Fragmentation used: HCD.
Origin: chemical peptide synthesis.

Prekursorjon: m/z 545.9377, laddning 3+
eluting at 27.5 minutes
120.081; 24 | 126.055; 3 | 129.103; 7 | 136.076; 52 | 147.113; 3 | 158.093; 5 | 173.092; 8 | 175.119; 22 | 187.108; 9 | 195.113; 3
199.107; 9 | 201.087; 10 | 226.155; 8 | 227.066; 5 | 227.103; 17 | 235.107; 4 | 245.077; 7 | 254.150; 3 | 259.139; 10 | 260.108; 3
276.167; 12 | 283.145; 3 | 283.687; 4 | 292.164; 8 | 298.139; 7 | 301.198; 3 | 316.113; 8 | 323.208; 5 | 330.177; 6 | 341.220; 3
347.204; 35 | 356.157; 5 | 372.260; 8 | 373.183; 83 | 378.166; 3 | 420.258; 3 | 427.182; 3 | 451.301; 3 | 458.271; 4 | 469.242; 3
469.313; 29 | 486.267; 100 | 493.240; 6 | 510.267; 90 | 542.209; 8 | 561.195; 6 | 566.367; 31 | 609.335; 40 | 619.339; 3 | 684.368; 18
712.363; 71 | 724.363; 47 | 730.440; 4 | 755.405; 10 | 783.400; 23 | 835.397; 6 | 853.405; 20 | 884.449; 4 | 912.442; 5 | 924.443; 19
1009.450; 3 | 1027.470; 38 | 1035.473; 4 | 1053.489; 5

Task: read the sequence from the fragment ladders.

The precursor at m/z 545.9377, charge 3+, has a neutral mass of 1634.791 Da.

y series, read from the C-terminus, starting from water plus a proton (19.018):
y1 175.119: +156.101 = R
y2 276.167: +101.048 = T
y3 347.204: +71.037 = A
y4 510.267: +163.063 = Y
y5 609.335: +99.068 = V
y6 724.363: +115.028 = D
y7 853.405: +129.042 = E
y8 924.443: +71.038 = A
y9 1053.489: +129.046 = E
MH+ minus the last y ion: 582.31 = residues not identified by this step

Beginning at a proton (1.007), read the b ions from the N-terminus:
b ion 373.183: +372.176 = possibly W + W
b ion 486.267: +113.084 = L/I
b ion 712.363: +226.096 = perhaps E + P (order unknown)
b ion 783.400: +71.037 = A
b ion 912.442: +129.042 = E
b ion 1027.470: +115.028 = D

Joining the ladders at b 486.267 and y 1053.489: 97.05 = P

Together the steps give [gap 372.176]LPEAEDVYATR, with each open stretch written as its mass. Leu and Ile weigh the same, so both are written L.

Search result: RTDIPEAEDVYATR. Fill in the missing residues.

372.176 Da is RTD, whose residues add up to 372.176.
Calculated mass 1634.790 Da; observed 1634.791 Da.

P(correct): 0.99
Identified fragments:
m/z 136.076: imm(Y)
m/z 158.093: y(1)-NH3
m/z 173.092: internal-AT
m/z 175.119: y(1)
m/z 199.107: internal-PE-CO
m/z 201.087: internal-EA
m/z 227.066: internal-ED-H2O
m/z 227.103: internal-PE
m/z 235.107: internal-YA
m/z 245.077: internal-ED
m/z 259.139: y(2)-NH3
m/z 276.167: y(2)
m/z 292.164: b(5) 2+
m/z 298.139: internal-PEA
m/z 316.113: internal-AED
m/z 330.177: y(3)-NH3
m/z 347.204: y(3)
m/z 356.157: b(3)-NH3
m/z 373.183: b(3)
m/z 378.166: internal-DVY
m/z 427.182: internal-PEAE
m/z 458.271: a(4)
m/z 469.242: b(4)-NH3
m/z 486.267: b(4)
m/z 493.240: y(4)-NH3
m/z 510.267: y(4)
m/z 542.209: internal-PEAED
m/z 609.335: y(5)
m/z 684.368: a(6)
m/z 712.363: b(6)
m/z 724.363: y(6)
m/z 755.405: a(7)
m/z 783.400: b(7)
m/z 835.397: y(7)-H2O
m/z 853.405: y(7)
m/z 884.449: a(8)
m/z 912.442: b(8)
m/z 924.443: y(8)
m/z 1009.450: b(9)-H2O
m/z 1027.470: b(9)
m/z 1035.473: y(9)-H2O
m/z 1053.489: y(9)
Another precursor seems to contribute: VC(cam)EDGPVFYPPPKK (3+, m/z 544.94): y(1) 147.113, b(2) 260.108, y(3) 372.260, y(4) 469.313, b(5) 561.195, y(5) 566.367